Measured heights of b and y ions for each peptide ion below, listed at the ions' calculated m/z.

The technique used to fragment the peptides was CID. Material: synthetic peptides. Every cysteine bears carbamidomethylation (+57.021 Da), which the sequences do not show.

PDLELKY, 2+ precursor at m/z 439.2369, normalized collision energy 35
182.081 67 y1
213.087 71 b2
310.176 28 y2
326.171 41 b3
333.197 1 y5²⁺
348.700 16 b6²⁺
423.260 79 y3
455.214 71 b4
552.303 31 y4
568.298 100 b5
665.387 98 y5
696.393 75 b6
780.414 49 y6

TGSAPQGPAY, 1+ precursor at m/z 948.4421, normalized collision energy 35
350.171 2 y3
407.193 6 y4
535.251 1 y5
542.257 5 b6
599.278 4 b7
632.304 100 y6
703.341 10 y7
767.368 10 b9
790.373 2 y8

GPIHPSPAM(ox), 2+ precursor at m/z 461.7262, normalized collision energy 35
155.081 4 b2
166.053 37 y1
237.090 8 y2
268.166 3 b3
334.143 55 y3
379.203 6 b8²⁺
405.224 99 b4
421.175 16 y4
433.215 6 y8²⁺
502.277 5 b5
518.228 89 y5
589.309 45 b6
655.287 14 y6
686.362 5 b7
757.399 100 b8
768.371 5 y7

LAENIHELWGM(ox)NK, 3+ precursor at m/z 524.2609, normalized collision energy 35
185.128 10 b2
314.171 2 b3
326.150 2 y5²⁺
339.682 2 b6²⁺
404.203 3 b7²⁺
447.213 7 y7²⁺
460.745 5 b8²⁺
465.213 9 y4
515.742 4 y8²⁺
541.298 1 b5
553.785 4 b9²⁺
572.284 5 y9²⁺
629.306 16 y10²⁺
651.292 12 y5
693.827 100 y11²⁺
729.346 62 y12²⁺
764.376 2 y6
807.400 2 b7
893.419 2 y7
920.484 2 b8

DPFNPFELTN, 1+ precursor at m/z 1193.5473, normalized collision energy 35
474.198 2 b4
718.320 7 b6
720.356 24 y6
834.399 9 y7
847.362 37 b7
960.446 100 b8
981.468 2 y8
1061.494 73 b9
1078.520 2 y9

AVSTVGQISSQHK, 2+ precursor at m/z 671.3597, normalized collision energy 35
258.145 2 b3
284.172 3 y2
359.193 8 b4
412.230 3 y3
414.222 1 y7²⁺
442.733 4 y8²⁺
458.261 6 b5
492.267 6 y9²⁺
499.262 12 y4
542.791 11 y10²⁺
586.294 100 y5
598.307 3 b12²⁺
635.841 9 y12²⁺
643.341 3 b7
699.378 18 y6
756.425 9 b8
827.437 7 y7
843.457 4 b9
884.458 92 y8
983.527 48 y9
1058.548 3 b11
1084.575 5 y10
1171.607 9 y11
1195.607 6 b12

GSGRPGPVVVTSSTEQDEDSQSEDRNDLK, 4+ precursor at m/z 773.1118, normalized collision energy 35
260.197 4 y2
323.188 4 y5²⁺
354.693 8 b8²⁺
358.183 4 b4
380.701 1 y6²⁺
404.227 40 b9²⁺
445.222 5 y7²⁺
453.761 58 b10²⁺
455.236 16 b5
489.267 4 y4
504.285 63 b11²⁺
547.801 42 b12²⁺
591.317 18 b13²⁺
596.284 4 y10²⁺
609.310 1 b7
641.841 18 b14²⁺
645.368 4 y5
653.797 5 y11²⁺
665.951 5 y17³⁺
694.961 8 y18³⁺
706.362 23 b15²⁺
708.379 21 b8
718.318 5 y12²⁺
728.644 34 y19³⁺
760.395 52 y6
761.667 32 y20³⁺
794.690 3 y21³⁺
807.447 41 b9
839.861 33 y14²⁺
879.070 3 y24³⁺
892.427 4 b18²⁺
904.382 66 y15²⁺
905.741 25 b26³⁺
906.516 23 b10
911.421 4 y25³⁺
944.083 8 b27³⁺
949.940 1 b19²⁺
954.906 73 y16²⁺
963.455 3 y26³⁺
981.778 10 b28³⁺
982.462 5 y27³⁺
998.422 86 y17²⁺
1007.563 4 b11
1041.938 97 y18²⁺
1092.462 100 y19²⁺
1094.595 8 b12
1141.996 27 y20²⁺
1191.560 7 y10

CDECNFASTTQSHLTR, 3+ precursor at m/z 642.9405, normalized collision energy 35
276.065 21 b2
307.174 3 y5²⁺
371.204 2 y6²⁺
389.251 6 y3
405.107 18 b3
421.728 8 y7²⁺
472.251 13 y8²⁺
515.767 41 y9²⁺
526.310 9 y4
551.286 69 y10²⁺
565.138 6 b4
613.342 21 y5
624.820 32 y11²⁺
679.181 6 b5
681.842 46 y12²⁺
741.400 14 y6
761.857 65 y13²⁺
769.785 2 b13²⁺
826.249 100 b6
842.448 11 y7
876.851 3 b15²⁺
883.892 21 y15²⁺
897.287 6 b7
943.496 5 y8
984.319 2 b8
1030.528 11 y9
1101.565 4 y10

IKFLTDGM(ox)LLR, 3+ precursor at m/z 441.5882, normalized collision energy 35
175.119 26 y1
201.147 3 y3²⁺
242.186 61 b2
274.665 13 y4²⁺
288.203 74 y2
302.197 13 b5²⁺
303.176 42 y5²⁺
359.710 29 b6²⁺
360.689 42 y6²⁺
388.221 6 b7²⁺
389.255 13 b3
401.287 100 y3
411.213 97 y7²⁺
461.739 26 b8²⁺
467.755 13 y8²⁺
502.339 52 b4
518.281 13 b9²⁺
541.289 97 y9²⁺
548.323 13 y4
603.386 19 b5
605.344 97 y5
718.413 19 b6
720.371 16 y6
775.435 6 b7
821.419 16 y7
922.470 6 b8